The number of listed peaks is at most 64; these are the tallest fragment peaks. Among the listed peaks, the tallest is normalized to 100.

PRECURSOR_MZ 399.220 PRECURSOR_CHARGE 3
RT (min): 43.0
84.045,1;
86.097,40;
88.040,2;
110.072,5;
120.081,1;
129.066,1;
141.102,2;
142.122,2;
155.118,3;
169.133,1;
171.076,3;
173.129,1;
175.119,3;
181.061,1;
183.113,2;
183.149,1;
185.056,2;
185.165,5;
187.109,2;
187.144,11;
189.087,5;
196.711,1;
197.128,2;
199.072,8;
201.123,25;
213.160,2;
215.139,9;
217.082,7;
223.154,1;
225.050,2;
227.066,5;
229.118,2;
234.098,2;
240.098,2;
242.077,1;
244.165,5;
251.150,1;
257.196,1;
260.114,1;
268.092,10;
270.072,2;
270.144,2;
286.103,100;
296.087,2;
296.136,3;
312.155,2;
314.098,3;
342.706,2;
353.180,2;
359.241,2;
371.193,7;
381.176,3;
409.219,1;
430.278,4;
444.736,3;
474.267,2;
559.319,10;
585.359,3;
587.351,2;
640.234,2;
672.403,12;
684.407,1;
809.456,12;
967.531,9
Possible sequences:
  DLGTHLEAALR: very strong
Chemical formula: C51H86N16O17
Theoretical neutral mass: 1194.6357 Da
Explained intensity: 35%
Taxon: Sordaria macrospora
Matched peaks:
84.045,1 (imm(E-H2O));
86.097,40 (imm(L/I));
88.040,2 (a1);
110.072,5 (imm(H));
120.081,1 (?);
129.066,1 (?);
141.102,2 (?);
142.122,2 (?);
155.118,3 (?);
169.133,1 (?);
171.076,3 (?);
173.129,1 (?);
175.119,3 (y1);
181.061,1 (?);
183.113,2 (?);
183.149,1 (?);
185.056,2 (?);
185.165,5 (?);
187.109,2 (?);
187.144,11 (?);
189.087,5 (?);
196.711,1 (?);
197.128,2 (?);
199.072,8 (?);
201.123,25 (a2);
213.160,2 (?);
215.139,9 (?);
217.082,7 (?);
223.154,1 (?);
225.050,2 (?);
227.066,5 (?);
229.118,2 (b2);
234.098,2 (?);
240.098,2 (?);
242.077,1 (?);
244.165,5 (?);
251.150,1 (?);
257.196,1 (?);
260.114,1 (?);
268.092,10 (?);
270.072,2 (?);
270.144,2 (?);
286.103,100 (?);
296.087,2 (?);
296.136,3 (int. GTH);
312.155,2 (?);
314.098,3 (?);
342.706,2 (?);
353.180,2 (?);
359.241,2 (y3);
371.193,7 (?);
381.176,3 (?);
409.219,1 (int. LGTH);
430.278,4 (y4);
444.736,3 (?);
474.267,2 (?);
559.319,10 (y5);
585.359,3 (?);
587.351,2 (?);
640.234,2 (?);
672.403,12 (y6);
684.407,1 (?);
809.456,12 (y7);
967.531,9 (y9)

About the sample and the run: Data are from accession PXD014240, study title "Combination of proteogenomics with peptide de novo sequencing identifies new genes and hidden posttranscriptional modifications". organism=Sordaria macrospora. Recorded for this sample: strain: R19027 (wild type); genotype: wild type; genome: PRJNA391581; material: mycelium; time: 7 days; medium: BMM liquid medium; method: trypsin digestion, pH 8. Protease: trypsin.